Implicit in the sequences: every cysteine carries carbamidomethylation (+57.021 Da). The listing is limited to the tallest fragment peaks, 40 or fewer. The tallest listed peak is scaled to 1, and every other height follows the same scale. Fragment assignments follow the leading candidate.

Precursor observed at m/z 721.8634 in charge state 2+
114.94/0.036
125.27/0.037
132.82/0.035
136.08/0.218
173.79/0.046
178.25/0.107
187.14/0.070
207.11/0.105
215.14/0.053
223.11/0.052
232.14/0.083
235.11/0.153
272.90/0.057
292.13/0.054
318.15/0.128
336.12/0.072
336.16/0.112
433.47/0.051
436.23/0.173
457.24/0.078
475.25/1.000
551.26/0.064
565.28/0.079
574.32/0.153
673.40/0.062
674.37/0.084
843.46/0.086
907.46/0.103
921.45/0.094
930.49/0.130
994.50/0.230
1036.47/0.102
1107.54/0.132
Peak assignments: 475.25 is y5; 574.32 is y6 +V; 907.46 is y9 +SM[+15.9949]V; 994.50 is y10 +S; 235.11 is b2 +YA; 336.16 is b3 +T; 457.24 is y5-H2O; 843.46 is y9-CH4SO; 930.49 is y10-CH4SO; 318.15 is b3-H2O; 207.11 is a2; 187.14 is int TL-CO; 215.14 is int TL; 136.08 is imm Y
Proposed sequence: YATLSSM[+15.9949]VVPGSSK
Posterior probability: 0.90
Also possible: n/a
Mods: oxidation on M7 | Elemental formula: C62H103N15O22S | Calculated mass: 1441.7123 Da | Intensity explained: 65% | Bond coverage: 6 of 13 | Protein's organism: Caenorhabditis elegans | Neutral mass: 1441.712 Da

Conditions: The biological material was derived from Caenorhabditis elegans. Cleaved with trypsin. Spectra from Orbitrap Fusion Lumos, fragmentation method HCD.